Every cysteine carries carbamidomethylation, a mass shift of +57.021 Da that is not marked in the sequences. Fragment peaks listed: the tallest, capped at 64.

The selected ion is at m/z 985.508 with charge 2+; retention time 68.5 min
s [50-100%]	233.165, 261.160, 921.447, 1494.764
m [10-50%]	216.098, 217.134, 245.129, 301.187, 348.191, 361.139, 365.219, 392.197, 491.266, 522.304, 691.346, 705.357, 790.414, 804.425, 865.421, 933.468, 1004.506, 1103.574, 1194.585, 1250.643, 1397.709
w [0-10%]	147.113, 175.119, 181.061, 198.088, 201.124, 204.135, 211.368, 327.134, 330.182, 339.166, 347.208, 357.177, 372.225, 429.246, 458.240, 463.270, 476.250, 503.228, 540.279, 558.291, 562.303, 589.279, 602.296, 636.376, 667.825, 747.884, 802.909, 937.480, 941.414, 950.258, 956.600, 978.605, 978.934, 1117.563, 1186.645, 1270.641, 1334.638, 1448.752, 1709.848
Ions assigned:
147.113  y1 +K
204.135  y2 +G
301.187  y3 +P
372.225  y4 +A
429.246  y5 +G
558.291  y6 +T(+27.99)
705.357  y7 +F
804.425  y8 +V
933.468  y9 +E
1004.506  y10 +A
1103.574  y11 +V
1250.643  y12 +F
1397.709  y13 +F
1494.764  y14 +P
747.884  y14(2+)
1709.848  y16 +SQ
261.160  b2 +FL
348.191  b3 +S
476.250  b4 +Q
540.279  y6-H2O
802.909  y15-H2O(2+)
330.182  b3-H2O
458.240  b4-H2O
233.165  a2
198.088  SQ-H2O internal
201.124  LS internal
216.098  SQ internal
217.134  PF-CO internal
245.129  PF internal
392.197  PFF internal
491.266  PFFV internal
562.303  PFFVA internal
691.346  PFFVAE internal
Best candidate: FLSQPFFVAEVFT(+27.99)GAPGK
Chance of being right: 90%
Next best: none found
Modifications: formylation on T13
Calculated monoisotopic mass: 1968.9986 Da
Backbone bonds with an ion: 16 of 17
Source protein: ATP synthase subunit beta (atpD, P26527)
Organism: Synechocystis sp.
Precursor neutral mass: 1969.001 Da
Residues whose order the peaks leave open: F1-L2

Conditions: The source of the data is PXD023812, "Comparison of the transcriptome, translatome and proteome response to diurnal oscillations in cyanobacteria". Species of origin: Synechocystis sp. PCC 6803 substr. GT-I. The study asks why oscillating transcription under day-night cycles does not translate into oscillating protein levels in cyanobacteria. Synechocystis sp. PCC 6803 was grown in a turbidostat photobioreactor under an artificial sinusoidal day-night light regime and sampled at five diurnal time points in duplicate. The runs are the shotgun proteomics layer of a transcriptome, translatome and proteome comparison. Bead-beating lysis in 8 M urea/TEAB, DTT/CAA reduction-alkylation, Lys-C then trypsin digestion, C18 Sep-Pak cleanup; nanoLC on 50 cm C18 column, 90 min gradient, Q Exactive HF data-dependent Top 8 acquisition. Sample details: strain: PCC 6803 substrain GT-I; material: cells; medium: BG-11; setting: turbidostat photobioreactor, artificial day-night light regime, 7% CO2. Enzyme used for proteolysis: trypsin. Peptides were fragmented with HCD and the spectra were recorded on Q Exactive HF.